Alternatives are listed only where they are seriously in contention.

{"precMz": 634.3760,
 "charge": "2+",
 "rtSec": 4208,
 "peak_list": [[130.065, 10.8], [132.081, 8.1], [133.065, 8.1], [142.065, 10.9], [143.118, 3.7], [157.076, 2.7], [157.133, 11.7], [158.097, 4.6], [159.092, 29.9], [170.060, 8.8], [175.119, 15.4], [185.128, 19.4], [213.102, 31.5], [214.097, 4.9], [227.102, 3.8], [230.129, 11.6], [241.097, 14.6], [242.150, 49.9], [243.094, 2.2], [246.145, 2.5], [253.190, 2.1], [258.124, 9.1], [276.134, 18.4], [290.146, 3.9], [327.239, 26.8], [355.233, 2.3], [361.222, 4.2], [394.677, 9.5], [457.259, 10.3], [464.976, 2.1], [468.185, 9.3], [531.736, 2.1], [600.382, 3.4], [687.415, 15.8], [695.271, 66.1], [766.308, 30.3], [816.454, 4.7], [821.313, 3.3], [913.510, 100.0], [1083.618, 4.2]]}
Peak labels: 175.119 -> y1 +R; 600.382 -> y6; 687.415 -> y7 +S; 816.454 -> y8 +E; 913.510 -> y9 +P; 457.259 -> y9(2+); 1083.618 -> y11 +GL; 185.128 -> b2 +LA; 242.150 -> b3 +G; 355.233 -> b4 +L; 157.133 -> a2; 327.239 -> a4; 227.102 -> internal-PE
Best match: LAGLPESALGLAR
Estimated confidence: 0.90
Modifications: none
Elemental formula: C56H98N16O17
Calculated mass: 1266.7296 Da
Error: +6.2 ppm
Intensity explained: 46%
Bond coverage: 7 of 12
Source protein: oligopeptidase A (THSYN_11230, A0A2K8U7T9)
Measured neutral mass: 1266.737 Da

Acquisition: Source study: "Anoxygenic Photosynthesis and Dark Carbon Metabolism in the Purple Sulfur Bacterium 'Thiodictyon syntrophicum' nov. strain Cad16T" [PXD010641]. Derived from Candidatus Thiodictyon syntrophicum str. Cad16. Digestion of the proteins employed trypsin. Spectra were recorded on Q Exactive using HCD fragmentation.